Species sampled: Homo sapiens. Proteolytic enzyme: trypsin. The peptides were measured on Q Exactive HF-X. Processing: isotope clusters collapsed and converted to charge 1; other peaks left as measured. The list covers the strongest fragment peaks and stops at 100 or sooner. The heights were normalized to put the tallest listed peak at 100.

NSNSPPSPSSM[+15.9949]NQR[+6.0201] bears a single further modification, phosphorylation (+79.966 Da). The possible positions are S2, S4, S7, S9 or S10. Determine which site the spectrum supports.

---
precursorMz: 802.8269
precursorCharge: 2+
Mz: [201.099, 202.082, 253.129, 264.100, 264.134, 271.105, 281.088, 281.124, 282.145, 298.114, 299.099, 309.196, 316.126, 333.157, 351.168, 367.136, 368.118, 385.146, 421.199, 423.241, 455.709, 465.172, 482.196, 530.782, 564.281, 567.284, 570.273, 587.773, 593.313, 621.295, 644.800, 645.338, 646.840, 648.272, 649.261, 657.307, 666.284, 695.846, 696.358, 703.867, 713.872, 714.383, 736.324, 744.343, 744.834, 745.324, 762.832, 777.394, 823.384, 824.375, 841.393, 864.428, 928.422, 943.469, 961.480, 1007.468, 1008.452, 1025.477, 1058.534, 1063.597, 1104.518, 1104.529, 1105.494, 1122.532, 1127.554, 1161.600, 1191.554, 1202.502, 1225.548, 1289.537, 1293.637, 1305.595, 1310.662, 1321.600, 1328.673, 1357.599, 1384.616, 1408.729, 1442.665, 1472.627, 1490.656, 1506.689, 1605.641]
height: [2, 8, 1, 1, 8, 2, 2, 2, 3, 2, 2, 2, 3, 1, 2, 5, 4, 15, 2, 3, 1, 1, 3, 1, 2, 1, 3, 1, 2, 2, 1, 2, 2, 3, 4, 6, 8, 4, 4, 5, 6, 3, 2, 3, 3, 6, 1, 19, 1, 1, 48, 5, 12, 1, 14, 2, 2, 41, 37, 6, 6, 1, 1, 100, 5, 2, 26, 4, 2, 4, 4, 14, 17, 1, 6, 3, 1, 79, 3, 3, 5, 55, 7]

The modified residue is S4: NSNS[+79.9663]PPSPSSM[+15.9949]NQR[+6.0201]. A modification at S4 accounts for b2 at 202.082, b3 at 316.126 and y11 at 1289.537, whereas one at S2 does not. Putting the modification on S4 matches y8 at 928.422, y9 at 1025.477 and y10 at 1122.532; putting it on S7 does not. ion(s): y7 at 841.393, y9 at 1025.477 and y10 at 1122.532 | fits: S4 | does not fit: S9.

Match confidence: 99%
Marked peaks:
309.196  y2
423.241  y3
570.273  y4
657.307  y5
744.343  y6
841.393  y7
421.199  y7(2+)
928.422  y8
1025.477  y9
1122.532  y10
1289.537  y11
202.082  b2
316.126  b3
593.313  y5-64
777.394  y7-64
823.384  y7-18
864.428  y8-64
455.709  y8-18(2+)
961.480  y9-64
1007.468  y9-18
1008.452  y9-17
1058.534  y10-64
1104.518  y10-18
1105.494  y10-17
1191.554  y11-98
1305.595  y12-98
298.114  b3-18
299.099  b3-17
385.146  b4-98
482.196  b5-98
666.284  b7-98
264.134  internal PPS-18
282.145  internal PPS